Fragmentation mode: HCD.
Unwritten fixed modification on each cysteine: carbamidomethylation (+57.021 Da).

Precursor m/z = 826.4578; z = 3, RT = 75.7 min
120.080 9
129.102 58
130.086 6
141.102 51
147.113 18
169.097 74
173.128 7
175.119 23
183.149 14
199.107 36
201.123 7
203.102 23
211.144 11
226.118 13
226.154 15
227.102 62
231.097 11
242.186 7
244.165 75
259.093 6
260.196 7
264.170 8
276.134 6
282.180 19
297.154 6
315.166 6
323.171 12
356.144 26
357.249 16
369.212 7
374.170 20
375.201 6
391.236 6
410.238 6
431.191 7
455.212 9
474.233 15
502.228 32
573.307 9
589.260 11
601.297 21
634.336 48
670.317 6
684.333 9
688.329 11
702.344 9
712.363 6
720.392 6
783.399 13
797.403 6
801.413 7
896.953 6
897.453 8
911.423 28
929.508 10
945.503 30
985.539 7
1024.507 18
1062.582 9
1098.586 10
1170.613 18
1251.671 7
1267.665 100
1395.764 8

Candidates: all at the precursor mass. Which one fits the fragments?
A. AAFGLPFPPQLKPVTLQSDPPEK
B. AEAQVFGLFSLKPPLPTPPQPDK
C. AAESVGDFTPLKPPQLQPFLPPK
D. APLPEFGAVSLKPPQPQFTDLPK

Answer: D, APLPEFGAVSLKPPQPQFTDLPK.

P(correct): 90%
Interpreted peaks: 120.080 = imm. F; 129.102 = y1-H2O; 130.086 = y1-NH3; 141.102 = a2; 147.113 = y1; 169.097 = b2; 173.128 = internal SL-CO; 183.149 = internal PL-CO; 199.107 = internal PE-CO; 201.123 = internal SL; 211.144 = internal PL; 226.118 = internal PQ; 226.154 = y2-H2O; 227.102 = internal PE; 242.186 = internal LK; 244.165 = y2; 264.170 = b3-H2O; 276.134 = internal QF; 282.180 = b3; 315.166 = internal GAVS; 323.171 = internal PPQ; 357.249 = y3; 374.170 = internal PEF; 375.201 = internal FGAV; 431.191 = internal PEFG; 474.233 = internal PQFT; 502.228 = internal PEFGA; 589.260 = internal PQFTD; 601.297 = internal PEFGAV; 634.336 = y11(2+); 702.344 = internal PQFTDL; 712.363 = b7; 720.392 = y6; 783.399 = b8; 945.503 = y8; 985.539 = y18(2+); 1098.586 = y20(2+); 1170.613 = y10; 1267.665 = y11; 1395.764 = y12